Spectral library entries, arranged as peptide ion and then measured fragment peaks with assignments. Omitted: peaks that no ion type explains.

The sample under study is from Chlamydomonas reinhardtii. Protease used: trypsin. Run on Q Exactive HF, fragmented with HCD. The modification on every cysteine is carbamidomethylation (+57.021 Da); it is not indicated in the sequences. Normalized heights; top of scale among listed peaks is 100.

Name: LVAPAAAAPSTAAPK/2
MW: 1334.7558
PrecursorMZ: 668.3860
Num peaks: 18
129.102 18 y1-H2O
147.112 12 y1
185.165 58 a2
213.160 100 b2
240.134 70 APA internal
244.166 37 y2
284.197 18 b3
311.171 54 APAA internal
315.202 13 y3
382.208 40 PAAAA internal
428.212 28 PSTAA internal
526.788 21 y12++
671.372 75 y7
742.411 44 y8
813.451 40 y9
884.483 49 y10
955.526 33 y11
1052.577 32 y12
Chance of being right: 99%